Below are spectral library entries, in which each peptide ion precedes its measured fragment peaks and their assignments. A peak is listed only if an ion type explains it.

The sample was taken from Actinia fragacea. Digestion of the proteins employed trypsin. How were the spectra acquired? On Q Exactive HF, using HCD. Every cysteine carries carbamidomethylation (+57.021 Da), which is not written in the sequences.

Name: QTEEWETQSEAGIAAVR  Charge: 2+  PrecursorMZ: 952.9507
```
101.071;0.050 (a1)
102.055;0.143 (immonium E)
129.065;0.054 (int(AG))
159.091;0.274 (immonium W)
171.112;0.052 (int(GI))
175.118;0.261 (y1)
202.118;0.037 (a2)
212.102;0.169 (b2-H2O)
213.086;0.147 (b2-NH3)
230.112;0.171 (b2)
241.081;0.075 (int(EE-H2O))
259.091;0.168 (int(EE))
274.185;0.101 (y2)
288.133;0.065 (int(EW-CO))
316.128;0.108 (int(EW))
341.144;0.117 (b3-H2O)
342.128;0.169 (b3-NH3)
345.223;0.189 (y3)
359.154;0.101 (b3)
360.138;0.053 (int(TEE))
399.165;0.038 (int(WET-H2O))
416.259;0.370 (y4)
417.173;0.064 (int(WET))
445.171;0.048 (int(EEW))
470.184;0.217 (b4-H2O)
471.169;0.292 (b4-NH3)
488.195;0.112 (b4)
586.364;0.271 (y6)
646.279;0.046 (a5)
656.261;0.077 (b5-H2O)
657.248;0.248 (b5-NH3)
657.401;0.331 (y7)
674.274;0.050 (b5)
785.303;0.076 (b6-H2O)
786.289;0.079 (b6-NH3)
786.442;0.221 (y8)
803.315;0.072 (b6)
873.475;0.704 (y9)
887.339;0.053 (b7-NH3)
943.944;0.564 (precursor-H2O(2+))
984.506;0.059 (y10-NH3)
1001.532;0.370 (y10)
1102.579;1.000 (y11)
1213.609;0.123 (y12-H2O)
1214.595;0.077 (y12-NH3)
1231.623;0.751 (y12)
1417.696;0.525 (y13)
1546.738;0.203 (y14)
1675.778;0.133 (y15)
```
Certainty: firm, 99%

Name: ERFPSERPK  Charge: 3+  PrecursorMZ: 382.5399
```
102.055;0.169 (a1)
112.087;0.089 (immonium R-NH3)
120.080;0.304 (immonium F)
129.102;1.000 (y1-H2O)
130.086;0.141 (y1-NH3)
147.112;0.215 (y1)
226.154;0.052 (y2-H2O)
244.164;0.096 (y2)
268.139;0.395 (b2-H2O)
269.123;0.234 (b2-NH3)
286.149;0.423 (b2)
357.198;0.100 (y6(2+))
373.182;0.045 (int(SER))
376.534;0.119 (precursor-H2O(3+))
400.265;0.125 (y3)
405.222;0.170 (a3)
415.204;0.192 (b3-H2O)
416.186;0.057 (b3-NH3)
433.216;0.459 (b3)
451.724;0.080 (b7(2+))
500.251;0.101 (b8(2+))
511.296;0.061 (y4-H2O)
529.306;0.219 (y4)
598.327;0.062 (y5-H2O)
599.313;0.076 (y5-NH3)
616.336;0.383 (y5)
713.389;0.043 (y6)
```
Certainty: firm, 99%

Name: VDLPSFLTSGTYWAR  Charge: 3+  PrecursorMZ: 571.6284
```
120.081;0.691 (immonium F)
136.076;0.424 (immonium Y)
145.061;0.057 (int(SG))
157.097;0.173 (int(PS-CO))
159.092;0.211 (immonium W)
161.093;0.121 (int(TS-CO))
167.082;0.265 (int(PS-H2O))
171.077;0.056 (int(TS-H2O))
175.119;0.333 (y1)
183.149;0.102 (int(LP-CO))
185.092;0.391 (int(PS))
187.108;0.366 (a2)
187.144;0.096 (int(LT-CO))
189.087;0.087 (int(TS))
197.129;0.069 (int(LT-H2O))
201.124;0.138 (int(DL-CO))
207.113;0.083 (int(SF-CO))
211.144;0.083 (int(LP))
215.103;0.742 (b2)
215.139;0.092 (int(LT))
228.098;0.096 (int(TSG-H2O))
229.118;0.090 (int(DL))
233.165;0.099 (int(FL-CO))
235.108;0.079 (int(SF))
246.108;0.049 (int(TSG))
246.157;0.234 (y2)
261.160;0.073 (int(FL))
280.165;0.046 (int(LPS-H2O))
298.176;0.064 (int(LPS))
314.150;0.437 (int(PSF-H2O))
328.187;0.202 (b3)
332.161;0.557 (int(PSF))
368.182;0.089 (y6-H2O(2+))
411.698;0.072 (y7-H2O(2+))
415.209;0.107 (y3-NH3)
432.236;0.639 (y3)
445.244;0.263 (int(LPSF))
462.222;0.074 (y8-H2O(2+))
494.260;0.085 (b5-H2O)
512.271;0.061 (b5)
518.764;0.065 (y9-H2O(2+))
595.297;0.598 (y4)
631.342;0.089 (a6)
641.325;0.123 (b6-H2O)
659.338;0.221 (b6)
678.333;0.059 (y5-H2O)
684.336;0.086 (y12-H2O(2+))
684.842;0.129 (y12-H2O(2+) iso1)
696.344;0.341 (y5)
735.355;0.198 (y6-H2O)
753.367;0.794 (y6)
822.388;0.320 (y7-H2O)
840.399;1.000 (y7)
923.436;0.450 (y8-H2O)
941.446;0.927 (y8)
1036.519;0.270 (y9-H2O)
1054.532;0.150 (y9)
1183.583;0.106 (y10-H2O)
1201.591;0.078 (y10)
1270.614;0.109 (y11-H2O)
1271.612;0.110 (y11-NH3)
1288.620;0.085 (y11)
```
Certainty: firm, 99%

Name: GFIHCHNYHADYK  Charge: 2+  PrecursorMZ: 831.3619
```
110.071;0.838 (immonium H)
129.102;0.410 (y1-H2O)
130.086;0.132 (y1-NH3)
147.112;0.331 (y1)
177.102;0.084 (a2)
205.096;0.147 (b2)
251.149;0.154 (int(IH))
298.096;0.137 (int(HC))
310.174;0.735 (y2)
425.201;0.203 (y3)
427.243;0.201 (a4)
455.238;0.344 (b4)
496.238;0.256 (y4)
515.218;0.088 (b8(2+))
583.748;0.170 (b9(2+))
615.270;0.233 (b5)
633.294;0.219 (y5)
672.776;0.352 (y10(2+))
676.780;1.000 (b11(2+))
752.328;0.097 (b6)
758.312;0.190 (b12(2+))
822.357;0.133 (precursor-H2O(2+))
866.366;0.193 (b7)
910.399;0.159 (y7)
1029.427;0.362 (b8)
1047.459;0.381 (y8)
1138.495;0.096 (a9)
1166.482;0.240 (b9)
1207.485;0.522 (y9)
1344.540;0.122 (y10)
1345.541;0.157 (y10 iso1)
1352.551;0.248 (b11)
```
Certainty: firm, 99%

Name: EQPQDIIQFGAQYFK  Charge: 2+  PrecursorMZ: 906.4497
```
101.071;0.097 (immonium Q)
102.055;0.134 (a1)
120.080;0.185 (immonium F)
129.065;0.237 (int(GA))
129.102;0.114 (y1-H2O)
130.086;0.078 (y1-NH3)
136.075;0.099 (immonium Y)
147.112;0.141 (y1)
198.123;0.133 (int(QP-CO))
226.117;0.556 (int(QP))
240.097;0.193 (b2-H2O)
241.081;0.106 (b2-NH3)
258.107;0.178 (b2)
294.180;0.166 (y2)
341.144;1.000 (int(PQD))
404.190;0.076 (int(QFGA))
454.227;0.504 (int(PQDI))
457.242;0.184 (y3)
502.296;0.055 (int(IIQF))
567.309;0.147 (int(PQDII))
580.232;0.187 (b5-H2O)
585.298;0.181 (y4)
656.338;0.069 (y5)
693.309;0.084 (b6-H2O)
695.370;0.087 (int(PQDIIQ))
711.326;0.059 (b6)
713.357;0.417 (y6)
769.381;0.078 (y13-NH3(2+))
777.893;0.361 (y13(2+))
860.425;0.494 (y7)
971.459;0.323 (y8-NH3)
988.483;0.431 (y8)
1101.566;0.767 (y9)
1214.654;0.244 (y10)
1329.679;0.378 (y11)
1554.789;0.410 (y13)
```
Certainty: firm, 99%

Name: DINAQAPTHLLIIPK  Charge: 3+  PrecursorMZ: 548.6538
```
101.071;0.067 (immonium Q)
101.107;0.013 (immonium K)
110.071;0.022 (immonium H)
129.102;0.070 (y1-H2O)
130.086;0.013 (y1-NH3)
147.112;0.078 (y1)
158.092;0.056 (int(NA-CO))
172.107;0.027 (int(AQ-CO))
186.086;0.052 (int(NA))
200.102;0.068 (int(AQ))
201.122;1.000 (a2)
226.154;0.087 (y2-H2O)
229.117;0.131 (b2)
244.164;0.514 (y2)
271.139;0.010 (int(AQA))
314.144;0.102 (int(NAQ))
336.164;0.011 (int(PTH))
343.159;0.049 (b3)
357.247;0.058 (y3)
385.181;0.035 (int(NAQA))
414.196;0.021 (b4)
417.281;0.015 (y7(2+))
449.248;0.024 (int(PTHL))
477.315;0.010 (int(HLLI))
516.332;0.061 (y9(2+))
551.850;0.036 (y10(2+))
562.331;0.053 (int(PTHLL))
583.416;0.019 (y5)
606.871;0.015 (y11-H2O(2+))
607.367;0.035 (y11-NH3(2+))
651.399;0.019 (y12(2+))
675.415;0.084 (int(PTHLLI))
696.496;0.018 (y6)
699.904;0.013 (y13-NH3(2+))
708.420;0.018 (y13(2+))
833.552;0.013 (y7)
1031.658;0.079 (y9)
1102.692;0.037 (y10)
```
Certainty: firm, 99%